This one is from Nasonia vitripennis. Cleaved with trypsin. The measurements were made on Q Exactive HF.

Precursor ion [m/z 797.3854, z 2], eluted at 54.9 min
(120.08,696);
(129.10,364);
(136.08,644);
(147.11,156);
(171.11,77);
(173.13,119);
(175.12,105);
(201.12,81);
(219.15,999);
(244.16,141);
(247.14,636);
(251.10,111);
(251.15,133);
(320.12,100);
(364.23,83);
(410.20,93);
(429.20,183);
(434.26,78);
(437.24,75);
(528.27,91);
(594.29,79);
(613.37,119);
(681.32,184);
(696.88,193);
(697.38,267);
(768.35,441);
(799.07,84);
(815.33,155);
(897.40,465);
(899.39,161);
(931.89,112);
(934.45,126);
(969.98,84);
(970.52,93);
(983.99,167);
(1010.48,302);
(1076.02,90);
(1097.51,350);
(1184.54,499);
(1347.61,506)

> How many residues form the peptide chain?
14 amino acid residues.

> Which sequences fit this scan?
FVYSSLESSC[+57.0215]SSLK, fairly high

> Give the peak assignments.
147.11 (y1), 434.26 (y4), 594.29 (y5), 681.32 (y6), 768.35 (y7), 897.40 (y8), 1010.48 (y9), 1097.51 (y10), 1184.54 (y11), 1347.61 (y12), 247.14 (b2), 129.10 (y1-H2O), 219.15 (a2), 173.13 (SL-CO internal), 201.12 (SL internal), 251.10 (YS internal), 120.08 (imm. F), 136.08 (imm. Y)